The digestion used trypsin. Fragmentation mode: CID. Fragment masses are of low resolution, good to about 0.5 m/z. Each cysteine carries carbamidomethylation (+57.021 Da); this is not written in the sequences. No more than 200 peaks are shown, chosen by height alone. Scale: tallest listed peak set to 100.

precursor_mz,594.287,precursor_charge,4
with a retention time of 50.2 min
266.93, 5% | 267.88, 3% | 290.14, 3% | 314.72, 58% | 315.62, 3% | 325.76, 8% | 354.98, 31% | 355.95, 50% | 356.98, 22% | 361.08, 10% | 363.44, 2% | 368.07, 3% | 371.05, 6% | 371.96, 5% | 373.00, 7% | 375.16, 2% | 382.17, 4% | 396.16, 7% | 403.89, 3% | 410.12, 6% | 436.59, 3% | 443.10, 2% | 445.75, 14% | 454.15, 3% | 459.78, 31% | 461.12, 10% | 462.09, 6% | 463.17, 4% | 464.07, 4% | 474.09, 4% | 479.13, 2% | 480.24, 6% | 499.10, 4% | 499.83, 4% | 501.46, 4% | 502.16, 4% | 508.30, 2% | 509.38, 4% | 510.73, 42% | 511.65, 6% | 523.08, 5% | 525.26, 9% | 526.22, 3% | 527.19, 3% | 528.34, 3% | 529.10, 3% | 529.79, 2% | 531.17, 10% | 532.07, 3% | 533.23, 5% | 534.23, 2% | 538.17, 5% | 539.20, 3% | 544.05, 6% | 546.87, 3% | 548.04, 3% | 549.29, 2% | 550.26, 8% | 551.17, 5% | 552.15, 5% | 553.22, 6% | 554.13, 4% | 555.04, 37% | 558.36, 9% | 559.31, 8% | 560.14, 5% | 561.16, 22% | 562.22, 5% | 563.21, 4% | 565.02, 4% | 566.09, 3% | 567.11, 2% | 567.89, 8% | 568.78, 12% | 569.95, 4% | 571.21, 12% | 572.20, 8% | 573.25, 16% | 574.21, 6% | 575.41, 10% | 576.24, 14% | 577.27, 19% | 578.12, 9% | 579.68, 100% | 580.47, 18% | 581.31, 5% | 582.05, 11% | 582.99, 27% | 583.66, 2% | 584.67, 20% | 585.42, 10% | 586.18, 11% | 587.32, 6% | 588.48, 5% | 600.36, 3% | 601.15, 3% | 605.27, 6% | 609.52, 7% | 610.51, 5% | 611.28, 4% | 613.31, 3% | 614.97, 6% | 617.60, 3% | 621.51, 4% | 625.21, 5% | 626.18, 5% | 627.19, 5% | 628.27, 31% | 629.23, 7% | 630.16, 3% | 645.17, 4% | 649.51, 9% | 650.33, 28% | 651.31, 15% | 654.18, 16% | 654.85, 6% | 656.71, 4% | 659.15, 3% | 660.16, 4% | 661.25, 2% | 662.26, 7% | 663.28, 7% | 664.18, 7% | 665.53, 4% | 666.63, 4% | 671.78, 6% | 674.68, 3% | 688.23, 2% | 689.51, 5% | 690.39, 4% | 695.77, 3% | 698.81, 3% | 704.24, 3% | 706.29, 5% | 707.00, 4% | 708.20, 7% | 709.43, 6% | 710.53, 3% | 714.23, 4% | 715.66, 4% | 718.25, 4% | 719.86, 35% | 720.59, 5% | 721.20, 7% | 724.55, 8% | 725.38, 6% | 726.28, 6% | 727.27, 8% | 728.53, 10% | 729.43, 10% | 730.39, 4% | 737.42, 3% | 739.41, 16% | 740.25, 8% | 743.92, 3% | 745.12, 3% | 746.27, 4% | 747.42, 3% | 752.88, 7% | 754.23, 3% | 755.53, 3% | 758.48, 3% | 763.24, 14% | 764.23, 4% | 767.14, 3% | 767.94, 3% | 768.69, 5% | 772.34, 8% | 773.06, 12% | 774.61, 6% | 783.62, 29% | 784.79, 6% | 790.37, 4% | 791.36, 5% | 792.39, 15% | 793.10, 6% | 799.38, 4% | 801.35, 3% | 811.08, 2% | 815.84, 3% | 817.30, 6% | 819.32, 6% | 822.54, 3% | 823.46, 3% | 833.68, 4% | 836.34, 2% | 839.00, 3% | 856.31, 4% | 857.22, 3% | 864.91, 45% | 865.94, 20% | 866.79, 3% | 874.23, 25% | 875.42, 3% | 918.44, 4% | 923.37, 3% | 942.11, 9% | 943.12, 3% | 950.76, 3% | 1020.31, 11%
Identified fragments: [(361.08, "y3"), (531.17, "y5"), (628.27, "y6"), (314.72, "y6++"), (918.44, "b8"), (459.78, "b8++"), (525.26, "b9++"), (568.78, "b10++"), (792.39, "b15++"), (874.23, "b16++"), (573.25, "b5-H2O"), (864.91, "b16-H2O++"), (942.11, "b18-H2O++"), (532.07, "y5 M+1"), (574.21, "b5-H2O M+1"), (629.23, "y6 M+1")]
Possible identities:
1. KDLYANNVMSGGTTMYPGIADR - 0.99
PTMs: none
Elemental formula: C101H160N28O34S2
Monoisotopic mass: 2373.1093 Da
Bonds covered: 7 of 21